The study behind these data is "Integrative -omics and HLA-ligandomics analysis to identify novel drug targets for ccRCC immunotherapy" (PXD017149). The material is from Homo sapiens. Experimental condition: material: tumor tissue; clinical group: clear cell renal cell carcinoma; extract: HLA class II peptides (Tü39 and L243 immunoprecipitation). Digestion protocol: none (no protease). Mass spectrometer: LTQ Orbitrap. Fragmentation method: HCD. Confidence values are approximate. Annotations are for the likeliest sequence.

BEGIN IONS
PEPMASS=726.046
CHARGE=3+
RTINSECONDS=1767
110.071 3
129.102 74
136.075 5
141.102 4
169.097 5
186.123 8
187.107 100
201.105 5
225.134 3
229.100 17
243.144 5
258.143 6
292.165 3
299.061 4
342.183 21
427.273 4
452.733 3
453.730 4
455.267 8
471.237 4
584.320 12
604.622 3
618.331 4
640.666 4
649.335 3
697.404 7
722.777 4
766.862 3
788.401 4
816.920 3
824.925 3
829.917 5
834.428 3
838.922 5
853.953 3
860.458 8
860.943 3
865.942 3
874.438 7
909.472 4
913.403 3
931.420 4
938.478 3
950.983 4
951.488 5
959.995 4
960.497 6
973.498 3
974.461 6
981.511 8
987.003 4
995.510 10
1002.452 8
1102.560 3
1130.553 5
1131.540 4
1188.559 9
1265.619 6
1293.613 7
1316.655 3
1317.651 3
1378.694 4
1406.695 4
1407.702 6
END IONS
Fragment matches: [(187.107, "y2"), (342.183, "int PMI"), (229.100, "int PM"), (584.320, "b6"), (995.510, "b20++"), (1188.559, "y13"), (186.123, "int GK"), (455.267, "int PMII"), (860.458, "b8"), (697.404, "b7"), (960.497, "b19++ isotope"), (258.143, "y3"), (243.144, "b3"), (951.488, "b19-NH3++"), (136.075, "imm. Y"), (201.105, "int PM-CO"), (169.097, "y2-H2O"), (909.472, "b18++"), (471.237, "b5"), (987.003, "b20-NH3++"), (959.995, "b19++"), (618.331, "int PMIIY"), (950.983, "b19-H2O++"), (788.401, "y16-NH3++"), (1131.540, "y12"), (1317.651, "y14 isotope"), (1316.655, "y14"), (816.920, "b16++"), (225.134, "b3-H2O"), (292.165, "int YK")]
Candidate peptides:
#1 GGKPMIIYKGGTSREGGQTAPA (confidence 0.99)
Molecular formula: C93H154N28O30S; Bond coverage: 11 of 21; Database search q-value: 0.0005; Taxon: Homo sapiens; Order not shown by the fragments: G1-K3, P4-M5, G11-G16, G17-Q18, P21-A22